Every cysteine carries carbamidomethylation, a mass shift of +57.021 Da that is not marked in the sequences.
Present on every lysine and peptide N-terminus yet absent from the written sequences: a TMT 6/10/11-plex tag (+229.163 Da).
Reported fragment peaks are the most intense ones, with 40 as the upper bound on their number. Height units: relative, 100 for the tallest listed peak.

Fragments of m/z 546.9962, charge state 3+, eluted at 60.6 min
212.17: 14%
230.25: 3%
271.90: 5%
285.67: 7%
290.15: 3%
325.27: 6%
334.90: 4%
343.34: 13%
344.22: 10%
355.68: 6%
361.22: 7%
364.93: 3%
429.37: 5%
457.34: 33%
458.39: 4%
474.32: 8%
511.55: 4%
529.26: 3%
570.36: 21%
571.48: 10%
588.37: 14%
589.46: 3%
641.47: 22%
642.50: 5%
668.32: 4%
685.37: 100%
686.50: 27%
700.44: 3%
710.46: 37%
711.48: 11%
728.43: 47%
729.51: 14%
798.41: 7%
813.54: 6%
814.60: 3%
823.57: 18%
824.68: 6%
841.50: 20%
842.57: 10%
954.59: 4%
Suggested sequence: NLIASLIPNIADR, 0.99
Calculated mass: 1637.9667 Da; Mass error: +0.0 ppm; Intensity explained: 84%; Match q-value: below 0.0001; Species: Mus musculus; Measured neutral mass: 1637.967 Da
Fragment assignments:
ion	m/z
y2	290.15
y3	361.22
y4	474.32
y5	588.37
y6	685.37
y6^2+	343.34
y7	798.41
b2	457.34
b3	570.36
b4	641.47
b5	728.43
b6	841.50
b7	954.59
y6-17	668.32
b5-18	710.46
b6-18	823.57
a2	429.37
a5	700.44
b2 iso1	458.39
b3 iso1	571.48
y5 iso1	589.46
b4 iso1	642.50
y6 iso1	686.50
b5 iso1	729.51
b6-18 iso1	824.68
b6 iso1	842.57

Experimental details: The sample material stems from Mus musculus. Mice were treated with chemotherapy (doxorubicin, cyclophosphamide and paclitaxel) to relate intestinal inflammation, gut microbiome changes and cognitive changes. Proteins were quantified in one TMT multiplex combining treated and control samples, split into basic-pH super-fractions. Enzymatic digestion was performed using trypsin. Spectrometer: Orbitrap Eclipse. Fragment tolerance: 0.5 m/z.